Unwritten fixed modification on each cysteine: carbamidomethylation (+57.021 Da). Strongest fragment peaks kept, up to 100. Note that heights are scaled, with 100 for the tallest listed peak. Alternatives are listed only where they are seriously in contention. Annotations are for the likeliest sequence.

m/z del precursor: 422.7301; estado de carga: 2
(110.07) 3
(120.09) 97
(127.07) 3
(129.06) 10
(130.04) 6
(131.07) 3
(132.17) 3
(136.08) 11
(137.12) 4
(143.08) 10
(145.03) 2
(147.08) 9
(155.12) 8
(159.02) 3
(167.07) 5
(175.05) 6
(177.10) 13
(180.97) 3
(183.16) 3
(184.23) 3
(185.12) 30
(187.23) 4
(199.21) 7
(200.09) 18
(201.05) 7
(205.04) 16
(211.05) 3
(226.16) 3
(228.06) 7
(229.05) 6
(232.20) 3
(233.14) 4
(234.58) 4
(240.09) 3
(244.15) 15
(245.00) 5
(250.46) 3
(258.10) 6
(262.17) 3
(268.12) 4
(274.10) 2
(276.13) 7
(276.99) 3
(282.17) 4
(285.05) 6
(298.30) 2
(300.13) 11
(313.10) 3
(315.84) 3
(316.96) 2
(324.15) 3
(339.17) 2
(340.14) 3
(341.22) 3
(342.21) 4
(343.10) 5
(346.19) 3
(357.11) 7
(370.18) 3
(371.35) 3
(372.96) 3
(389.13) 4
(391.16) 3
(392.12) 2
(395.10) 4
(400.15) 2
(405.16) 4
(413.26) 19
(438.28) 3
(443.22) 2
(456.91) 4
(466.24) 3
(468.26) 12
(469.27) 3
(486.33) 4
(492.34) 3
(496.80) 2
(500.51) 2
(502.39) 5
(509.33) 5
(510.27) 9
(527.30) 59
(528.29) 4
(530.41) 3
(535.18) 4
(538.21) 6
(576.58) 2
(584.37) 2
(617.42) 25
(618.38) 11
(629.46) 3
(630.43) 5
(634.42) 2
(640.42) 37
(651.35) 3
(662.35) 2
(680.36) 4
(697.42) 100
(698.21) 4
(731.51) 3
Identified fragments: 177.10 is a2; 185.12 is y1; 205.04 is b2; 282.17 is y2-H2O; 300.13 is y2; 413.26 is y3; 509.33 is y4-H2O; 510.27 is y4-NH3; 527.30 is y4; 640.42 is y5; 697.42 is y6
Candidate: FGLNIDR[Label:13C(6)15N(4)]
ID confidence: 99%
PTMs: a heavy SILAC label on R7; Chemical formula: C31[13C]6H59N7[15N]4O11; Precursor error: -2.6 ppm; Explained intensity: 37%; Bond coverage: 6 of 6; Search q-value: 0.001; Taxon: Homo sapiens; Residues whose order the peaks leave open: none

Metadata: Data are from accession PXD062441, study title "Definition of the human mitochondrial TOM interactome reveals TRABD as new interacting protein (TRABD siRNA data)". In terms of species, the sample is from Homo sapiens. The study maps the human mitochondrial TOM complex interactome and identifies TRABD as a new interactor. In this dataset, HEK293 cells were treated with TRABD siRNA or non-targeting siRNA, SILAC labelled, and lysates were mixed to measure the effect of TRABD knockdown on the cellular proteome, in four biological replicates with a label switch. Sample details: strain: HEK293 Flp-In T-REx; material: whole cell lysate; medium: SILAC DMEM high glucose with 10% dialyzed FBS; time: 72 h after siRNA transfection; silac mix: TRABD siRNA versus non-targeting siRNA. Digestion: trypsin. MS2 spectra: HCD, acquired on Orbitrap Ascend. Expect fragment mass errors of up to 0.5 m/z.